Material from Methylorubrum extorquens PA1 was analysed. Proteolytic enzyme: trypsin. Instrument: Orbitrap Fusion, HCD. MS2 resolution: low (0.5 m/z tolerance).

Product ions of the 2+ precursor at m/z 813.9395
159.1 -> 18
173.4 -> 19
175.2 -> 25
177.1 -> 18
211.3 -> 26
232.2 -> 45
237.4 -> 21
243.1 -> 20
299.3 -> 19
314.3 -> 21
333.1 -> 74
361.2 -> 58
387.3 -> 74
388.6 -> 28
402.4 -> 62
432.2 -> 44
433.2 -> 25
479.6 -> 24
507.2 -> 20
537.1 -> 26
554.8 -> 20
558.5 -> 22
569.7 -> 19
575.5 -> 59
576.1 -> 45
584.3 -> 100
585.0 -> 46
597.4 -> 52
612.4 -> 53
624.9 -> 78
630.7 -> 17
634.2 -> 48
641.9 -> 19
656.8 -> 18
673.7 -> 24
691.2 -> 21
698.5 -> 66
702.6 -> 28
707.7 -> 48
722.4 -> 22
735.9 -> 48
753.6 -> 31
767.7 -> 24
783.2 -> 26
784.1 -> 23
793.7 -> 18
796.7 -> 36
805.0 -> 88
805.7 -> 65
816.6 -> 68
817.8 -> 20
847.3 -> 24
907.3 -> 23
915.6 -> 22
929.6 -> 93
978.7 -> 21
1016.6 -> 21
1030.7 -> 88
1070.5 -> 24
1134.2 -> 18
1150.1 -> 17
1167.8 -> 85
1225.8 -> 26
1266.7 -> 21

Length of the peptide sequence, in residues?
The peptide has 17 residues.

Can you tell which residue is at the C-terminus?
R (arginine).

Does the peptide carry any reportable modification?
None to report.

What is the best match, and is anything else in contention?
GVGFVHTLNGSGVAVGR
How sure: 0.99
Other possibilities: none

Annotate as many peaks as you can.
y1 175.2
y2 232.2
y4 402.4
y6 558.5
y8 702.6
y9 816.6
y10 929.6
y11 1030.7
y12 1167.8
y12 2+ 584.3
y13 1266.7
y13 2+ 634.2
y14 2+ 707.7
y15 2+ 735.9
b4 361.2
b6 597.4
b7 698.5
b13 1225.8
y3-NH3 314.3
p-H2O 2+ 805.0
y9 M+1 817.8

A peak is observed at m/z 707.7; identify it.
The peak at m/z 707.7 comes from y14 2+, that is, the last 14 residues (FVHTLNGSGVAVGR), charge 2+.

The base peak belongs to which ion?
The m/z 584.3 peak is y12 2+, meaning the last 12 residues (HTLNGSGVAVGR), charge 2+.